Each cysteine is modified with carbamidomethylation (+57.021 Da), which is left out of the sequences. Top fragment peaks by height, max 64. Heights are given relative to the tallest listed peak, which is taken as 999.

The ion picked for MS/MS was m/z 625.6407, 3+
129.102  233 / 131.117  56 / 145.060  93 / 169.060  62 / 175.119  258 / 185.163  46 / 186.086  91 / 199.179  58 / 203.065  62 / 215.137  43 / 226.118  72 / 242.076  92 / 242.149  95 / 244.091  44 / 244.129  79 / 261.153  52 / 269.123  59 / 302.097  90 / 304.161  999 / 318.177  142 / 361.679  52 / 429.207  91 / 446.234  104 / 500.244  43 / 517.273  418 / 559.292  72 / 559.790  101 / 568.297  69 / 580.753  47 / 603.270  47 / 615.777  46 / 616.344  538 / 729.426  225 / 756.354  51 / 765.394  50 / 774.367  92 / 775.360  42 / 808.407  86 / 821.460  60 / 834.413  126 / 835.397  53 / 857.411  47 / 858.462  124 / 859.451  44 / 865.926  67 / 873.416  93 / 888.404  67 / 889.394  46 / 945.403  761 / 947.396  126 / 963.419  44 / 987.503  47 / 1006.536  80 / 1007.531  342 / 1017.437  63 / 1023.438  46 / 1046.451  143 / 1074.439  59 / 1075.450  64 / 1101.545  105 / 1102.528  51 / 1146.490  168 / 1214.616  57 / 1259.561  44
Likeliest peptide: GSDSADKINEEIVAQGNK [99%]
Molecular formula: C76H127N23O32
Precursor error: -0.8 ppm
Explained intensity: 40%
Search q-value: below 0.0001
Neutral mass: 1873.900 Da
Peak identities:
616.34,y6+
517.27,y5+
129.10,y1-H2O+
729.43,y7+
1146.49,b11+
318.18,y3+
858.46,y8+
1101.55,y10+
446.23,y4+
145.06,b2+
242.08,b3-H2O+
774.37,b8+
429.21,y4-NH3+
808.41,y15++
244.13,y2-NH3+
865.93,y16++
888.40,b9+
1017.44,b10+
1214.62,y11+
261.15,y2+
756.35,b8-H2O+
857.41,y16-NH3++
987.50,y9+
1259.56,b12+
500.24,y5-NH3+

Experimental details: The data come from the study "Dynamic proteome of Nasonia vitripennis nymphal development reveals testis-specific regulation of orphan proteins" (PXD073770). The sample was prepared from Nasonia vitripennis. Proteins were subjected to digestion with trypsin. Instrument used: Q Exactive HF.